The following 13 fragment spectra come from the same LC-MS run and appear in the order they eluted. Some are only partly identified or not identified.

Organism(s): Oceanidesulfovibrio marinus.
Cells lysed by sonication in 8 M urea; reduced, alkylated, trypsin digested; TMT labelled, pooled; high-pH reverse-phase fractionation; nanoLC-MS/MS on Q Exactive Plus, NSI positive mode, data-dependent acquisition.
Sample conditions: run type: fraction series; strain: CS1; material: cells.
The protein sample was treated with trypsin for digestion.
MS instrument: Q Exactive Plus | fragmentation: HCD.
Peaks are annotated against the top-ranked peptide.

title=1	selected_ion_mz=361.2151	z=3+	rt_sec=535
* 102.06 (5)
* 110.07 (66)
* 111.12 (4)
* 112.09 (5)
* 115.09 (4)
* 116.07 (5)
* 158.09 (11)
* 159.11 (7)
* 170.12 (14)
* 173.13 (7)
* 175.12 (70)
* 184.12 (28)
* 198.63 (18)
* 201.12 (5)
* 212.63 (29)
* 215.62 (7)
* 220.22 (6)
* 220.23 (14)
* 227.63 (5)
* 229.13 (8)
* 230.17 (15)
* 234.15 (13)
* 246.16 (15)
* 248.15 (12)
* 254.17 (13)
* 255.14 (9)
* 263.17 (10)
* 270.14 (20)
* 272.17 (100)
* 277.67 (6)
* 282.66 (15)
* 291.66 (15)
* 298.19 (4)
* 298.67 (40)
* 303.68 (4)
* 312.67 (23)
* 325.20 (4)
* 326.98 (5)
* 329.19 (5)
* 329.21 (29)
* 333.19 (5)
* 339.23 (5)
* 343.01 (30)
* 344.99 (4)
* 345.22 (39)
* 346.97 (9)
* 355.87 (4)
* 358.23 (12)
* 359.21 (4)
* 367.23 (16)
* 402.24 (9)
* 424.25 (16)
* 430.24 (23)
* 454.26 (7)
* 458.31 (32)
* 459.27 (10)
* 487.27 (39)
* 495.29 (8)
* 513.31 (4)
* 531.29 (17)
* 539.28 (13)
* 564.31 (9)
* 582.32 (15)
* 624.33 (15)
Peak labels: 175.12 y1, 110.07 H immonium, 345.22 y3, 487.27 b2, 458.31 y4, 312.67 b3^2+, 230.17 intact tag, 246.16 y2, 624.33 b3, 358.23 b1, 158.09 y1-NH3, 459.27 a2, 229.13 y2-NH3, 454.26 b6^2+, 102.06 E immonium, 112.09 R-NH3 immonium, 298.19 y5^2+
Leading candidate: (tmt)-QEHLVAR [0.99]
Precursor mass error: -0.7 ppm
Taxon: Oceanidesulfovibrio marinus

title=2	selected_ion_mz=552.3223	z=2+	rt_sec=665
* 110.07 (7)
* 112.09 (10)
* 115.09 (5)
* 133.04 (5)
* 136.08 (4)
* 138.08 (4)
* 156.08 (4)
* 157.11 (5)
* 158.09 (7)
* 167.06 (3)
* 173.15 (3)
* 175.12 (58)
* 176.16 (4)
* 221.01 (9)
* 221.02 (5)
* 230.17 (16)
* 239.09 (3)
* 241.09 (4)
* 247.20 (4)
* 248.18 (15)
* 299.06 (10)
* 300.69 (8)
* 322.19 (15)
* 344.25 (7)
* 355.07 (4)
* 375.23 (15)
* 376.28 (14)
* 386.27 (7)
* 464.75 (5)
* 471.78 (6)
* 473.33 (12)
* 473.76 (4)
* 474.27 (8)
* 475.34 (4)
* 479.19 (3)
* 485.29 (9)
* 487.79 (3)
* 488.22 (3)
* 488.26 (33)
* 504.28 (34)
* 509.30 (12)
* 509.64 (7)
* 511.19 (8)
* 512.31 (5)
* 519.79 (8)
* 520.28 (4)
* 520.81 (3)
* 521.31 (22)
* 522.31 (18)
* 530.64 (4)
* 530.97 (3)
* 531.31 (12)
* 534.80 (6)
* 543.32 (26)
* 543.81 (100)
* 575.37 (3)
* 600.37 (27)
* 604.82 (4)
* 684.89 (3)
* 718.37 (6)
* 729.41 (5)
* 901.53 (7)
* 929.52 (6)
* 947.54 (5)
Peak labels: 543.81 p-NH3^2+, 175.12 y1, 504.28 y4, 600.37 b3, 543.32 p-H2O^2+, 230.17 intact tag, 375.23 y3, 112.09 R-NH3 immonium, 901.53 a6, 386.27 b1, 158.09 y1-NH3, 718.37 y6, 929.52 b6, 729.41 b4, 157.11 y1-H2O
Leading candidate: (tmt)-RVDESLR [0.80]

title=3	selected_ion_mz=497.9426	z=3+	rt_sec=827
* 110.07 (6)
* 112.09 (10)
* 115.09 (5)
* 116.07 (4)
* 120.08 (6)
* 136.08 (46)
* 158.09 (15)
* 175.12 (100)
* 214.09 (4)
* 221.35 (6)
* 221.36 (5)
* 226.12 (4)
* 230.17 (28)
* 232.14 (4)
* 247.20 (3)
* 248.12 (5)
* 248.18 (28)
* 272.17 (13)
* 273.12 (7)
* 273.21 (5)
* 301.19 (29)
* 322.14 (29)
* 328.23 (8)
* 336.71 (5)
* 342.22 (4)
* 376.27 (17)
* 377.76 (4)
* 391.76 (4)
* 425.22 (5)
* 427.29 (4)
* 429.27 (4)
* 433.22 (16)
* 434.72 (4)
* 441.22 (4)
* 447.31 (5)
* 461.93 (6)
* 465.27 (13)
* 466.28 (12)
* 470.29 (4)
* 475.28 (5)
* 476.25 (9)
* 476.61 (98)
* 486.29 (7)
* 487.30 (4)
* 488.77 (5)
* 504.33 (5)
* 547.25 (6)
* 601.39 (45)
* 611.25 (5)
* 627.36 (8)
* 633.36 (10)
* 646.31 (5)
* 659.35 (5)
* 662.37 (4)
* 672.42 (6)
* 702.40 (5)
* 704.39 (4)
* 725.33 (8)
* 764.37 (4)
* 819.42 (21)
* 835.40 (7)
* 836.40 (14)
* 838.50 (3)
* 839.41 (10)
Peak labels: 175.12 y1, 476.61 p-CH4SO^3+, 230.17 intact tag, 158.09 y1-NH3, 112.09 R-NH3 immonium, 273.12 y2-NH3, 547.25 y5-CH4SO, 611.25 y5, 659.35 b10^2+, 646.31 y6-CH4SO, 391.76 b5^2+, 342.22 b4^2+, 470.29 b2-NH3
Leading candidate: (tmt)-RTPVVVSSM(ox)DR [0.90]
Precursor mass error: -1.2 ppm

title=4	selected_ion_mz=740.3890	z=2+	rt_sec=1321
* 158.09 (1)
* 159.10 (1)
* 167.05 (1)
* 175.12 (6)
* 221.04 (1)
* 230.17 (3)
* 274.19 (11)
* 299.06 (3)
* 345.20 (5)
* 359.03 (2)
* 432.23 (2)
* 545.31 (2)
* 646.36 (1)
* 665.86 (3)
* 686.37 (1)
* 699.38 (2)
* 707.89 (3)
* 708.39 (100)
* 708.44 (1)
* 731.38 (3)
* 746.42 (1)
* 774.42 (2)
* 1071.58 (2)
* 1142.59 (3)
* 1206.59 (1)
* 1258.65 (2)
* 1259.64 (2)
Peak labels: 708.39 p-CH4SO^2+, 274.19 y2, 175.12 y1, 345.20 b1, 230.17 intact tag, 1142.59 b9-CH4SO, 731.38 p-H2O^2+, 1071.58 y10-CH4SO, 774.42 b5, 432.23 b2, 545.31 b3, 1206.59 b9, 646.36 b4, 158.09 y1-NH3, 746.42 a5
Leading candidate: (tmt)-DSLTQM(ox)GVEVR [0.99]
Precursor mass error: +2.2 ppm
Taxon: Oceanidesulfovibrio marinus

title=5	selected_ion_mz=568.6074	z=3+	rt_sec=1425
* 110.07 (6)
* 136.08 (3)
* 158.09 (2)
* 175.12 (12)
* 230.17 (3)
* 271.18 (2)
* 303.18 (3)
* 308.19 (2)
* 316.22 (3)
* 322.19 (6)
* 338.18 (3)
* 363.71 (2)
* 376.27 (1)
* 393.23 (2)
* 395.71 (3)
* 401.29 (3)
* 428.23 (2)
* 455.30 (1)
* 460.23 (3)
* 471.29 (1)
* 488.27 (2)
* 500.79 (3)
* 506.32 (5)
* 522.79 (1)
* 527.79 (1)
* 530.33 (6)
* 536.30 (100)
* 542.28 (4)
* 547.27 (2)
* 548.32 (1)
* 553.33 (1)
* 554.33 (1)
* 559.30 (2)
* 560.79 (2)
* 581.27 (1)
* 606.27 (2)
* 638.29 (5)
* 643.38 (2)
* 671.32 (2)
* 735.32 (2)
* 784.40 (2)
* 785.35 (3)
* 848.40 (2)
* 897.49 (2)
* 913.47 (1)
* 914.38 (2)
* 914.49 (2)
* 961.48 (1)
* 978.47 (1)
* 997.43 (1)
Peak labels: 175.12 y1, 110.07 H immonium, 322.19 b3^2+, 638.29 y6, 506.32 b2, 230.17 intact tag, 338.18 y2, 785.35 y7, 395.71 b4^2+, 460.23 b5^2+, 136.08 Y immonium, 547.27 p-CH4SO^3+, 643.38 b3, 393.23 b1, 158.09 y1-NH3, 581.27 y5, 997.43 y9-CH4SO
Leading candidate: (tmt)-YLHM(ox)EFGGGEYR [0.99]
Precursor mass error: +1.6 ppm
Taxon: Oceanidesulfovibrio marinus
Apparently also in the isolation window: (tmt)-NM(ox)DELLR (2+), giving 401.29 y3, 530.33 y4, 606.27 b3, 735.32 b4, 848.40 b5, 961.48 b6

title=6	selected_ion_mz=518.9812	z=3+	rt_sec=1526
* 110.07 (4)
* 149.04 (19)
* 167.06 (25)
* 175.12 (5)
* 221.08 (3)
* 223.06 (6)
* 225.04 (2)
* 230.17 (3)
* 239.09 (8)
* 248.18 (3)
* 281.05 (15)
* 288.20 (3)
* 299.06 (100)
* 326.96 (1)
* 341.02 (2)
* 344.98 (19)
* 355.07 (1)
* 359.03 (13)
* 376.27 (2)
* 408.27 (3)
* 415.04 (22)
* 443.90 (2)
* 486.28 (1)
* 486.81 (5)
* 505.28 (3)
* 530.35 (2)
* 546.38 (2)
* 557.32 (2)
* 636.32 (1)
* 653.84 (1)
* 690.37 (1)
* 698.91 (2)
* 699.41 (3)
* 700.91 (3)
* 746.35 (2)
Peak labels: 505.28 b4^2+, 230.17 intact tag, 376.27 y1, 546.38 y3
Leading candidate: (tmt)-K(tmt)C(cam)FDAVK(tmt) [0.90]
Precursor mass error: +0.6 ppm

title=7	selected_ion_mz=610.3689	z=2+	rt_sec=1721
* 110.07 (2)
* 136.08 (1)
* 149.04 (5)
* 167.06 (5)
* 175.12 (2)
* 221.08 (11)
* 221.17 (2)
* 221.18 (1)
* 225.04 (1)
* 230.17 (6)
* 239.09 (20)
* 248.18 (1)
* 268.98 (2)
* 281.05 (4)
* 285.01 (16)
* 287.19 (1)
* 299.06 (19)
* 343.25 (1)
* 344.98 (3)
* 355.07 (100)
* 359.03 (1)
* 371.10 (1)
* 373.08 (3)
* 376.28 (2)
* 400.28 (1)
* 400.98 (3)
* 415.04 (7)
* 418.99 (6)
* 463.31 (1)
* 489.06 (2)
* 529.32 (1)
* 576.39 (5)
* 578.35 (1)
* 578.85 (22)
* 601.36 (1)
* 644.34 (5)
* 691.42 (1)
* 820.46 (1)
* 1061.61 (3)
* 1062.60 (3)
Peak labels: 230.17 intact tag, 644.34 b4, 576.39 y3, 376.28 y1, 400.28 b2, 463.31 y2, 529.32 b3, 287.19 b1, 691.42 y4, 601.36 p-H2O^2+, 820.46 y5
Leading candidate: (tmt)-GIEDLSK(tmt) [0.90]
Precursor mass error: +0.6 ppm
Taxon: Oceanidesulfovibrio marinus

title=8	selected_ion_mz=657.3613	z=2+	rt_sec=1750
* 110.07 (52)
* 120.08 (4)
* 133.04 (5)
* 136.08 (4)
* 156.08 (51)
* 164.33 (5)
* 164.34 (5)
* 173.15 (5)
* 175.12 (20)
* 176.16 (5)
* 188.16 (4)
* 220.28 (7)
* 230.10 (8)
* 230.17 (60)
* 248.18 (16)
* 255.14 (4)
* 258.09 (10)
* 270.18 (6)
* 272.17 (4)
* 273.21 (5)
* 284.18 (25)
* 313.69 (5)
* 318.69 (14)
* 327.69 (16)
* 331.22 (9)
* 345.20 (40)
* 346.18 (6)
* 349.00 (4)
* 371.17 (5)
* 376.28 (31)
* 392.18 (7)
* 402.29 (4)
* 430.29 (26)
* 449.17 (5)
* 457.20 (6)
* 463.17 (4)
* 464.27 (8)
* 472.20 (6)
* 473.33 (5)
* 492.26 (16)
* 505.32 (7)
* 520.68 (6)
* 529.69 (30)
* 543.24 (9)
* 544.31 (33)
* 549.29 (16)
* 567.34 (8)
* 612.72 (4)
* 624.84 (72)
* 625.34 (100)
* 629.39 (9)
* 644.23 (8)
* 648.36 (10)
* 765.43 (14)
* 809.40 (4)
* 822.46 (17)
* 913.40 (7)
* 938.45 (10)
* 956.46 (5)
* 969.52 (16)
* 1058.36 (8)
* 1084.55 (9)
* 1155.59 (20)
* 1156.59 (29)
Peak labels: 230.17 intact tag, 345.20 b1, 376.28 y1, 822.46 y5, 492.26 b2, 969.52 y6, 549.29 b3, 765.43 y4, 938.45 b6, 648.36 p-H2O^2+, 464.27 a2, 505.32 y2, 120.08 F immonium, 136.08 Y immonium, 809.40 b5
Leading candidate: (tmt)-DFGPYEK(tmt) [0.99]
Precursor mass error: +0.9 ppm
Taxon: Oceanidesulfovibrio marinus

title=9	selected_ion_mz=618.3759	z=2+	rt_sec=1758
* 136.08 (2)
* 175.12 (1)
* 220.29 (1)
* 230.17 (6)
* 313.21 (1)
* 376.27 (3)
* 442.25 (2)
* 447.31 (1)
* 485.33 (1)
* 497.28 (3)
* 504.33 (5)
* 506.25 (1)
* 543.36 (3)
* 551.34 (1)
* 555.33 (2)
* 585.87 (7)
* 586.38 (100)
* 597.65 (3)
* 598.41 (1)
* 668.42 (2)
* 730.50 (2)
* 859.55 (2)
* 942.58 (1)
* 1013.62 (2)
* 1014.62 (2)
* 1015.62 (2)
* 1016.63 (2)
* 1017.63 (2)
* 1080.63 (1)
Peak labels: 586.38 p-CH4SO^2+, 230.17 intact tag, 504.33 y3, 376.27 y1, 730.50 y5, 668.42 b4-CH4SO, 442.25 b2-CH4SO, 859.55 y6, 555.33 b3-CH4SO, 506.25 b2, 447.31 y2
Leading candidate: (tmt)-M(ox)ELLGAK(tmt) [0.90]
Precursor mass error: +0.9 ppm
Taxon: Oceanidesulfovibrio marinus

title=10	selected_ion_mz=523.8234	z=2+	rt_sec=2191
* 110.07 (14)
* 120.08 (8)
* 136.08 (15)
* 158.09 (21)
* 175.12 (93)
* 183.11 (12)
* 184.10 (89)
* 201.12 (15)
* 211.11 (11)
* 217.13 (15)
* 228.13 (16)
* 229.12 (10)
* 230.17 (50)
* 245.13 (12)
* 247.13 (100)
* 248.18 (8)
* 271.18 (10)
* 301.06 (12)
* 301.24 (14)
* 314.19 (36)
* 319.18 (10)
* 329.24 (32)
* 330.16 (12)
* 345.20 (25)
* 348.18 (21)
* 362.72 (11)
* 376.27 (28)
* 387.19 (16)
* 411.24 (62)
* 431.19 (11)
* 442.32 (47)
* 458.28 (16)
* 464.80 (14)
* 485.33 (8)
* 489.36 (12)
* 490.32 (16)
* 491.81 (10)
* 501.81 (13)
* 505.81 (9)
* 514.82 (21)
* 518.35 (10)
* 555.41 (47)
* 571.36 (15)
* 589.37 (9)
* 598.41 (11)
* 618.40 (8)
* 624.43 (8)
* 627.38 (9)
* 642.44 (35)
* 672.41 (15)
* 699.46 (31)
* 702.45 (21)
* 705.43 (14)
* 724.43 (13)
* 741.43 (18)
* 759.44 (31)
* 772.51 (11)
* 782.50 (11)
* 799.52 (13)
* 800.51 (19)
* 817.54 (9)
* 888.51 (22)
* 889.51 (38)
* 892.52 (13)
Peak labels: 175.12 y1, 230.17 intact tag, 759.44 b5, 345.20 b1, 702.45 y6, 158.09 y1-NH3, 514.82 p-H2O^2+, 741.43 b5-H2O, 458.28 b2, 571.36 b3, 672.41 b4, 271.18 y2-NH3, 589.37 y5
Leading candidate: (tmt)-DILTSLR [0.99]
Precursor mass error: -1.1 ppm

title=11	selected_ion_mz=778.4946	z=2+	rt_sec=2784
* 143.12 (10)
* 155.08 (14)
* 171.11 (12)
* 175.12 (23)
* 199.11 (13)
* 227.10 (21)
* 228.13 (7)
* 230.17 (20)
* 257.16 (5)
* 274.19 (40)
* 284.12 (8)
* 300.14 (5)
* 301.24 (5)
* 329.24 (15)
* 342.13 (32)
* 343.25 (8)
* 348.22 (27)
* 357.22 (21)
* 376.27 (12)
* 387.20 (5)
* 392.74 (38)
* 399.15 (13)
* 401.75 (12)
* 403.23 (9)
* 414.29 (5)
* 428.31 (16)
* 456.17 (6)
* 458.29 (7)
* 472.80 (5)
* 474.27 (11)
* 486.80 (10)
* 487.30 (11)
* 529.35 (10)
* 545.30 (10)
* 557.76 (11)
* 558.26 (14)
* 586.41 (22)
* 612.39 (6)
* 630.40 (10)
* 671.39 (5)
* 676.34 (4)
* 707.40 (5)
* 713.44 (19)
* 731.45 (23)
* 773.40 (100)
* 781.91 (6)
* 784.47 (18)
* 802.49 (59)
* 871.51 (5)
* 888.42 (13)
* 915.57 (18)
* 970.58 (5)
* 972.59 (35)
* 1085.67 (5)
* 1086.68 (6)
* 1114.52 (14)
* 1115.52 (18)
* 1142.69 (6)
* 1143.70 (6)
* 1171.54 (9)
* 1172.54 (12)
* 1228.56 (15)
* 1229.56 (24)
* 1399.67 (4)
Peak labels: 586.41 y3, 230.17 intact tag, 784.47 b5, 376.27 y1, 343.25 b1, 1143.70 y8 isotope, 1142.69 y8, 970.58 b7, 414.29 b2, 871.51 b6, 671.39 b4
Leading candidate: (tmt)-LAQELSVPLK(tmt) [0.90]
Precursor mass error: -0.3 ppm

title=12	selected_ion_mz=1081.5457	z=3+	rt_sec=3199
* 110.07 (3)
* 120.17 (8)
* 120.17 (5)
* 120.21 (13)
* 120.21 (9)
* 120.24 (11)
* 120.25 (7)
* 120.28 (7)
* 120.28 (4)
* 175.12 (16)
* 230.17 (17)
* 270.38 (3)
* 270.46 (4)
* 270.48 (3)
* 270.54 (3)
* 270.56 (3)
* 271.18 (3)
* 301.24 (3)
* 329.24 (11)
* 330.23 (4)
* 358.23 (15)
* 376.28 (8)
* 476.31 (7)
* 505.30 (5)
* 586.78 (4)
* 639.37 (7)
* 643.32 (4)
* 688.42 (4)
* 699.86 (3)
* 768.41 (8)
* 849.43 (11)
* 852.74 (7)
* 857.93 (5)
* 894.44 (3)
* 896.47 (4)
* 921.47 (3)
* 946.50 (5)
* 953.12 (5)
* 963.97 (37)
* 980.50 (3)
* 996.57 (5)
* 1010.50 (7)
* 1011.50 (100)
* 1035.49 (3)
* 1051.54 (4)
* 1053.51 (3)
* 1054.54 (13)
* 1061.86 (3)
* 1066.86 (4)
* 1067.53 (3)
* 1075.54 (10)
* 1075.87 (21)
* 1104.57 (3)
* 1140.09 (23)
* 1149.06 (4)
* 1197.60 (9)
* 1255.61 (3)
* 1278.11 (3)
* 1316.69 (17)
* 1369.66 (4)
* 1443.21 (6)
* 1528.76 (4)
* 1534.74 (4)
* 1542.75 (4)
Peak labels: 963.97 b14^2+, 1140.09 y19^2+, 1075.87 p-NH3^3+, 230.17 intact tag, 1316.69 y11, 175.12 y1, 358.23 b1, 849.43 b5, 1075.54 y9, 1197.60 y20^2+, 1443.21 y24^2+, 505.30 b2, 857.93 b12^2+, 946.50 y8, 688.42 y6, 1369.66 y23^2+, 1149.06 b17^2+, 1528.76 y13, 586.78 b8^2+, 330.23 a1, 1534.74 b24^2+, 643.32 b9^2+, 1278.11 b19^2+, 1104.57 y18^2+, 271.18 y2-NH3, 110.07 H immonium, 699.86 b10^2+, 1035.49 b7
Leading candidate: (tmt)-QFTQDDAHILC(cam)RPDQLEEEIMGVIR [0.99]
Precursor mass error: +2.8 ppm
Taxon: Oceanidesulfovibrio marinus

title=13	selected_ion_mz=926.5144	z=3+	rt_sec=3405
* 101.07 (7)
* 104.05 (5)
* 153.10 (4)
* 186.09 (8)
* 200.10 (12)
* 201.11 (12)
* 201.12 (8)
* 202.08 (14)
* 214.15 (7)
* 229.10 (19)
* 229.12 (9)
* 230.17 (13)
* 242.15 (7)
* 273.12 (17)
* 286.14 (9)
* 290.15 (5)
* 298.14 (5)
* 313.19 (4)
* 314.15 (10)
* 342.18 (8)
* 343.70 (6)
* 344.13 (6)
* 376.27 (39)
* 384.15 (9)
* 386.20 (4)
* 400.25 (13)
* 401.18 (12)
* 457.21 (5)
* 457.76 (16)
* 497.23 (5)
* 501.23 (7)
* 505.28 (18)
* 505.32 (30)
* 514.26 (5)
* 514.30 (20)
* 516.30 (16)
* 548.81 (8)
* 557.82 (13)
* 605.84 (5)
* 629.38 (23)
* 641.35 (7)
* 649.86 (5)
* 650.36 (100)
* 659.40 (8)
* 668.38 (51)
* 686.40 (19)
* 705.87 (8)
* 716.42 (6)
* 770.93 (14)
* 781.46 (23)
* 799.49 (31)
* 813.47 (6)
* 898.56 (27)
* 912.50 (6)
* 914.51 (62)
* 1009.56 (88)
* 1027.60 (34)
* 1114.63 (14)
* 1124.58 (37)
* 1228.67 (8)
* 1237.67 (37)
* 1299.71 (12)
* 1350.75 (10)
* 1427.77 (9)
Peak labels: 1009.56 y6, 914.51 b7, 668.38 y3, 376.27 y1, 1124.58 y7, 1237.67 y8, 1027.60 b8, 799.49 b6, 505.32 y2, 781.46 y4, 629.38 b4, 229.10 internal-PM, 686.40 b5, 505.28 y6^2+, 273.12 internal-SNA, 516.30 b3, 202.08 internal-SN, 1114.63 b9, 230.17 intact tag, 201.11 internal-PM-CO, 200.10 internal-AQ, 1299.71 b11, 401.18 internal-SNAQ, 1350.75 y9, 314.15 internal-NAQ, 1427.77 b12, 229.12 internal-LD, 286.14 internal-GLD, 1228.67 b10, 186.09 internal-NA, 342.18 internal-PML, 201.12 internal-IS, 101.07 Q immonium, 214.15 internal-QL-CO, 242.15 internal-QL, 912.50 y5, 344.13 internal-DPM, 457.21 internal-IDPM, 104.05 M immonium, 386.20 internal-SQLG, 313.19 internal-AQI
Leading candidate: (tmt)-ASQLGLDISNAQIIDPMLYEK(tmt) [0.99]
Precursor mass error: +4.6 ppm